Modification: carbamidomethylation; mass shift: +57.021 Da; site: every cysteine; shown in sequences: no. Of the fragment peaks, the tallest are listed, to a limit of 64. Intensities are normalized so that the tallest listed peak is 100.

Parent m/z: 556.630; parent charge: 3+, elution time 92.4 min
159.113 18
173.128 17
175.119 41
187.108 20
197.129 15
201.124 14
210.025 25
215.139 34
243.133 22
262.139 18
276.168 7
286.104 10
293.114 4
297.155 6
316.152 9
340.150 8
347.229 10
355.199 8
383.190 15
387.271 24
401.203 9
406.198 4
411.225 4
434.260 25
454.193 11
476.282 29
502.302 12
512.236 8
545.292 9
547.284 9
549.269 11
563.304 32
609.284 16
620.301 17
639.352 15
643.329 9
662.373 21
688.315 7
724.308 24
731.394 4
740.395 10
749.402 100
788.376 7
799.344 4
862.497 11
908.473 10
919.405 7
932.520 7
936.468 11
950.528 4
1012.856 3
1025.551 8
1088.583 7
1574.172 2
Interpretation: LEGTLEYISVESSIK
Match probability: 0.99
PTMs: none
Chemical formula: C74H122N16O27
Calculated monoisotopic mass: 1666.8665 Da
Intensity explained: 50%
Cleavages seen: 8 of 14
Precursor neutral mass: 1666.868 Da
Residues the ladder does not order: L1-E2, G3-T4, L5-E6, Y7-I8, S13-K15
Matched peaks:
159.113	int. SV-CO
173.128	int. IS-CO
187.108	int. SV
201.124	int. IS
215.139	a2+
243.133	b2+
293.114	int. EY
316.152	int. SVE
347.229	y3+
383.190	b4-H2O+
401.203	b4+
406.198	int. LEY
434.260	y4+
545.292	y5-H2O+
563.304	y5+
643.329	b6+
662.373	y6+
731.394	y7-H2O+
749.402	y7+
788.376	b7-H2O+
1025.551	y9+

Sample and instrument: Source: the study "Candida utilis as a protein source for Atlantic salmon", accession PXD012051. Species sampled: Salmo salar. Conditions of this sample: material: blood plasma. Digestion enzyme: trypsin. Recorded on Q Exactive.